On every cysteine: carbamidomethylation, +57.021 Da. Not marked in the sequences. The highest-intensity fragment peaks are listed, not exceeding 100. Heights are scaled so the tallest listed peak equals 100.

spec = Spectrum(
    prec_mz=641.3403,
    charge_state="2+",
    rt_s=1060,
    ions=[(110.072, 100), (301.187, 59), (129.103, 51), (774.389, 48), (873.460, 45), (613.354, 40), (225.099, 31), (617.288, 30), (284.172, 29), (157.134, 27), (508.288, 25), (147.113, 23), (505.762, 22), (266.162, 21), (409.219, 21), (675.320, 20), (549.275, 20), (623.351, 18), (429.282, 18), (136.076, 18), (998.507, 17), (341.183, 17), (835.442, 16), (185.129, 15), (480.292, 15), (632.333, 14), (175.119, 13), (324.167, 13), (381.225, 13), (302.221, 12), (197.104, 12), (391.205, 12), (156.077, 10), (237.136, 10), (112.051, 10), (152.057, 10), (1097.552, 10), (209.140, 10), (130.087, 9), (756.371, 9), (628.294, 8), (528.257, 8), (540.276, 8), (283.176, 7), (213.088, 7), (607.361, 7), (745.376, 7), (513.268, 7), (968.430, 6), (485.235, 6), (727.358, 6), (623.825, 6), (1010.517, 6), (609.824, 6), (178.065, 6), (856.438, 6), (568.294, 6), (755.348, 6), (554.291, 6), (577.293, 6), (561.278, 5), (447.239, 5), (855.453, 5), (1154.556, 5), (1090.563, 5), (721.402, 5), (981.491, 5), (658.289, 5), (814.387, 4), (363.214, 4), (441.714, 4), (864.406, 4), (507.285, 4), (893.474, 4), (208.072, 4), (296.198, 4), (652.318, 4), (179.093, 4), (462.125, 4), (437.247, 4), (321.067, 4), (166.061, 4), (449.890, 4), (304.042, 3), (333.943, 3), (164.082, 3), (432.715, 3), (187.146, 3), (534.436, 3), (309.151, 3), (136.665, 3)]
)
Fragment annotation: 147.113 (y1); 284.172 (y2); 447.239 (y3); 561.278 (y4); 675.320 (y5); 774.389 (y6); 873.460 (y7); 1010.517 (y8); 505.762 (y8^2); 1097.552 (y9); 549.275 (y9^2); 185.129 (b2); 409.219 (b4); 508.288 (b5); 607.361 (b6); 721.402 (b7); 835.442 (b8); 998.507 (b9); 129.103 (y1-H2O); 130.087 (y1-NH3); 266.162 (y2-H2O); 658.289 (y5-NH3); 856.438 (y7-NH3); 540.276 (y9-H2O^2); 391.205 (b4-H2O); 981.491 (b9-NH3); 157.134 (a2); 381.225 (a4); 480.292 (a5); 632.333 (precursor-H2O^2); 197.104 (internal SH-CO); 209.140 (internal HV-CO); 225.099 (internal SH); 237.136 (internal HV); 324.167 (internal SHV); 110.072 (immonium H); 136.076 (immonium Y)
Matches:
  ALSHVVNNYHK, 0.99
Modified residues: none
Share of listed intensity explained: 61%
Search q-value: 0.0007
Neutral mass: 1280.666 Da
Specificity: one end was not made by the enzyme

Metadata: The sample analysed here came from Ursus arctos arctos. Experimental condition: material: blood plasma (EDTA); extract: 50K MWCO filter permeate. The digesting enzyme was trypsin. MS/MS on Q Exactive HF, fragmentation by HCD.